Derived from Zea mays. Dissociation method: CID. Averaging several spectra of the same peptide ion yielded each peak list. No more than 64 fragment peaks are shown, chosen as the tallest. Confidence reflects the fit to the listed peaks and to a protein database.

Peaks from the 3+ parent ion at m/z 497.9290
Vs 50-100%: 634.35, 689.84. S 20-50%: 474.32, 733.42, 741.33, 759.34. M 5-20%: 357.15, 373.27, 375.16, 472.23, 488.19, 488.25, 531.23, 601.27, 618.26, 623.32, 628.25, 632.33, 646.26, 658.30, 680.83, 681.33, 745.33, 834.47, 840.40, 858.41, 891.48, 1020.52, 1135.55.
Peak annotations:
ion	m/z
y3	373.27
y4	474.32
y5	634.35
y6	733.42
y7	834.47
y8	891.48
y9	1020.52
y10	1135.55
y11^2	632.33
y12^2	689.84
b4	472.23
b5	601.27
b6	658.30
b7	759.34
b8	858.41
y11-H2O^2	623.32
y12-H2O^2	680.83
y12-NH3^2	681.33
b7-H2O	741.33
b8-H2O	840.40
C(cam)TL-H2O internal	357.15
C(cam)TL internal	375.16
DKDE internal	488.19
C(cam)TLL internal	488.25
Top candidate: IDKDEGTVC(cam)TLLK (0.99)
Formula: C63H110N16O23S
Cleavages seen: 10 of 12
Order taken from the database: L11-K13